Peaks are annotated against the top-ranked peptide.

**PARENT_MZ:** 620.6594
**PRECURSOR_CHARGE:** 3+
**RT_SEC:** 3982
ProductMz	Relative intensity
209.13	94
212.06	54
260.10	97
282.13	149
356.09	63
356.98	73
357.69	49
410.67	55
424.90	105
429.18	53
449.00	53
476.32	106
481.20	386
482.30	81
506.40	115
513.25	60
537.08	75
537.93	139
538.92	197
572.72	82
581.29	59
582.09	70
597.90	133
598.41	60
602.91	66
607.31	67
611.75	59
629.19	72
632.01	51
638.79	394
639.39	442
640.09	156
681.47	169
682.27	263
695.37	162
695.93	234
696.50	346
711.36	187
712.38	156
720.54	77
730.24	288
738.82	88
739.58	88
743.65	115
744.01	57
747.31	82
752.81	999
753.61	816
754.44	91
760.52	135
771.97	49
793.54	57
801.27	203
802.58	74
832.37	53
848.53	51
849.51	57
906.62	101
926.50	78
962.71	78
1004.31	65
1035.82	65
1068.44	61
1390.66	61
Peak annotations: 260.10: y2 | 632.01: y11(2+) | 209.13: b2 | 356.09: b3 | 598.41: b5 | 711.36: b6 | 424.90: b7(2+) | 481.20: b8(2+) | 537.93: b9(2+) | 638.79: b11(2+) | 695.37: b12(2+) | 801.27: b14(2+) | 681.47: y6-18 | 682.27: y6-17 | 752.81: y13(2+) or b13(2+)
Sequence: HAM(+15.99)EIIHLLSDLNPIQ (firm, 98%)
Theoretical neutral mass: 1858.9611 Da
Precursor mass error: -2.6 ppm
Matched intensity: 37%
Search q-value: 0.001
Measured neutral mass: 1858.956 Da
Termini: one end was not made by the enzyme
Stretches of unproven order: H1-A2, E4-I5, S10-D11, N13-P14, I15-Q16

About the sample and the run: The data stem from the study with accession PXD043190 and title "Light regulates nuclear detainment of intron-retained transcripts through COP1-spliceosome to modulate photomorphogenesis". organism=Arabidopsis thaliana. Sample conditions: genotype: DCS4 overexpression (Flag tag); treatment: immunoprecipitation bait DCS4 (Flag tag). The digestion used trypsin. The mass spectrometer used was Orbitrap Fusion, with HCD as the fragmentation method. MS2 resolution: low (0.5 m/z tolerance).